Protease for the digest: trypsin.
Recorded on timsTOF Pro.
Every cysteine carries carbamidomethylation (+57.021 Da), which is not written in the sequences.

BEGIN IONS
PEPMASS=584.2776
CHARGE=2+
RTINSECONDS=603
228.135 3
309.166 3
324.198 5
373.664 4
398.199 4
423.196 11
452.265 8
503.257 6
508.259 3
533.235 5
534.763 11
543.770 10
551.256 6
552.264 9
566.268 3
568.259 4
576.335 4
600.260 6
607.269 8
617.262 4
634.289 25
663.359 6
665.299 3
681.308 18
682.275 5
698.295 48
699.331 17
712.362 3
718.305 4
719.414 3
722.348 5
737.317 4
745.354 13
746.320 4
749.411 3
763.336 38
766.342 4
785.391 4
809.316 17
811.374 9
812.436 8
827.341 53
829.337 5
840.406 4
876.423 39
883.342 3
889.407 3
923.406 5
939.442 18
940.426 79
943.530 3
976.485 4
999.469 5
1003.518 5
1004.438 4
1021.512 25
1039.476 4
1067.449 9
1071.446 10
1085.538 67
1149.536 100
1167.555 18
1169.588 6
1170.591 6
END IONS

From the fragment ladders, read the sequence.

The neutral mass calculated from the precursor m/z 584.2776 and charge 2+ is 1166.541 Da.

We read the y series from the C-terminus, starting from water plus a proton (19.018):
y? 423.196: +404.178 = a gap that this step does not resolve
y? 551.256: +128.060 = Q
y? 698.295: +147.039 = M(+15.99)
y? 827.341: +129.046 = E
y? 940.426: +113.085 = L/I
y? 1039.476: +99.050 = V
From the last y ion up to MH+: 128.07 = Q

b ions: N-terminus first, starting mass one proton (1.007):
b2 228.135: +227.128 = possibly A + R, or L/I + N, or Q + V (order not shown)
b? 745.354: +517.219 = a gap that this step does not resolve
Subtracting water and the last b ion from MH+: 404.18 = a gap that this step does not resolve

Reading, N- to C-terminus: QVLEM(ox)Q[gap 404.178] (unresolved stretches are given as masses). L = Leu or Ile.

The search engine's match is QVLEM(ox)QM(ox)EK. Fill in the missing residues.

404.178 = M(ox)EK (calculated 404.173)
Total: 1166.531 Da calculated, 1166.541 Da from the precursor.

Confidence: 0.99
Assigned peaks:
ion	m/z
y3	423.20
y4	551.26
y5	698.30
y6	827.34
y7	940.43
y8	1039.48
b2	228.14
b6	745.35
y4-H2O	533.24
y6-CH4SO	763.34
y6-H2O	809.32
y7-CH4SO	876.42
y7-NH3	923.41
b3-NH3	324.20
b8-NH3	1004.44
precursor	1167.56